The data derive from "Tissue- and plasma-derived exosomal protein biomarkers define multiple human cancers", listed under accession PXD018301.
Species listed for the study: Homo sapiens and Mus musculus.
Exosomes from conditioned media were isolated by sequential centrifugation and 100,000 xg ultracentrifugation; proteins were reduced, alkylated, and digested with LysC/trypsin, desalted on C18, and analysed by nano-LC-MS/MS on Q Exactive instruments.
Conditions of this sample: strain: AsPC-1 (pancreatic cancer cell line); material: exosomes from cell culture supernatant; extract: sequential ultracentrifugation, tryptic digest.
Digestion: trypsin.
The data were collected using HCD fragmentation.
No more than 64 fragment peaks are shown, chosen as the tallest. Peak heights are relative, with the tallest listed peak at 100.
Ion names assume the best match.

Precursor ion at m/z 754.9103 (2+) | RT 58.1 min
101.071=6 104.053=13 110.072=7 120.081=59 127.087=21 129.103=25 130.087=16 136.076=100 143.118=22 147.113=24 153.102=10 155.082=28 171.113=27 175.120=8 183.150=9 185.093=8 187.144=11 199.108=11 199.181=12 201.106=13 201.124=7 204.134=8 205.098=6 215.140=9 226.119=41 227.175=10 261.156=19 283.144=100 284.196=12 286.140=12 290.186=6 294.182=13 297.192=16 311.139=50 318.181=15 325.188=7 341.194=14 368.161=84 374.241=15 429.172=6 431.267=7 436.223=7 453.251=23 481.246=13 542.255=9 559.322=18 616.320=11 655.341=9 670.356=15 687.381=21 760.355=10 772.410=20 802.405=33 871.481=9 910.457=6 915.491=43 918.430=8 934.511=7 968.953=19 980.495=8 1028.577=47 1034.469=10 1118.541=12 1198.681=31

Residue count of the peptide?
Residues: 13.

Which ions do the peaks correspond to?
y1 +K (147.11), y2 +N (261.16), y3 +L (374.24), y5 +GQ (559.32), y6 +Q (687.38), y7 +D (802.41), y8 +L (915.49), y9 +L (1028.58), y11 +GI (1198.68), b2 +YF (311.14), b3 +G (368.16), b4 +I (481.25), y1-H2O (129.10), y1-NH3 (130.09), y6-NH3 (670.36), a2 (283.14), a4 (453.25), int. GI-CO (143.12), int. GI (171.11), int. IL-CO (199.18), int. FG (205.10), int. IL (227.18), int. GIL (284.20), int. FGI (318.18), int. DQGQ (429.17), int. FGIL (431.27), immonium Q (101.07), immonium F (120.08), immonium Y (136.08)

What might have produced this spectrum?
YFGILLDQGQLNK, 99%

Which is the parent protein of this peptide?
Clathrin heavy chain 2 (CLTCL1, P53675, Homo sapiens), residues 417 to 429 (other genes whose proteins hold it: 3).

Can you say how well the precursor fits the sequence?
Error in ppm: +1.7 (calculated m/z 754.9090).

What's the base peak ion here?
m/z 283.144 = a2; the first 2 residues (YF), charge 1+, minus CO.